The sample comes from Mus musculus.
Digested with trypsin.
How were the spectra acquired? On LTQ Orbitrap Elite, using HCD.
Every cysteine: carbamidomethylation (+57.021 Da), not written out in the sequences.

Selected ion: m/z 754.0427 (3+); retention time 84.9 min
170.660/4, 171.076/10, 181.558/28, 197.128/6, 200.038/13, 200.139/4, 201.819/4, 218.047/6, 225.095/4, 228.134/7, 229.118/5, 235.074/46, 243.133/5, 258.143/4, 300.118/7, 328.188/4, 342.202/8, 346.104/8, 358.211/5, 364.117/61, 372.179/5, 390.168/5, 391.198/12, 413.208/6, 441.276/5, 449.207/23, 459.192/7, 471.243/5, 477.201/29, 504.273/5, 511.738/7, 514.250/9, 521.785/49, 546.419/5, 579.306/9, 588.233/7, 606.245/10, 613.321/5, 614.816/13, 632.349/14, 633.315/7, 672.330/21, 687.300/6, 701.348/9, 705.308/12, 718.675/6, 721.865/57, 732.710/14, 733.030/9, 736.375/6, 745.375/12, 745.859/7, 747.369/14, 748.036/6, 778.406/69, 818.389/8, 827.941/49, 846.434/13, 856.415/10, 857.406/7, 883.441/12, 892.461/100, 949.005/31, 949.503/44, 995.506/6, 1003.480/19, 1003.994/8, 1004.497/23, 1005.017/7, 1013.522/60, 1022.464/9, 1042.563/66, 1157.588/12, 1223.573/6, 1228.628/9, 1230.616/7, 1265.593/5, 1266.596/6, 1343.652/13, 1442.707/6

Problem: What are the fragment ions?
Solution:
ion	m/z
y_5	632.349
y_6	747.369
y_7	846.434
y_9	1042.563
y_9++	521.785
y_10	1157.588
y_11	1228.628
y_11++	614.816
y_12	1343.652
y_12++	672.330
y_13	1442.707
y_13++	721.865
y_14++	778.406
y_15++	827.941
y_16++	892.461
y_17++	949.005
y_18++	1013.522
b_2	235.074
b_3	364.117
b_4	477.201
b_5	606.245
b_6	705.308
b_7	818.389
y_18-NH3++	1005.017
b_2-CH4SO	171.076
b_3-CH4SO	300.118
b_3-H2O	346.104
b_4-H2O	459.192
b_5-H2O	588.233
b_6-H2O	687.300
a_4	449.207
precursor-CH4SO+++	732.710
precursor-H2O+++	748.036
int PV	197.128
int EV	229.118
int EI	243.133
int LVD	328.188
int IEV	342.202
int M[+15.9949]EI	390.168
int EIEV	471.243
y_17++ isotope	949.503

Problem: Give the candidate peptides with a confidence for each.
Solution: SM[+15.9949]EIEVLVDADPVVDNSQKR [99%]

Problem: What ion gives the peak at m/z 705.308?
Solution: The annotation at m/z 705.308 is b_6, which stands for the first 6 residues (SMEIEV), charge 1+.

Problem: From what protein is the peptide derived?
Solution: Cytosolic acyl coenzyme A thioester hydrolase (Acot7, Q91V12), residues 304 to 323.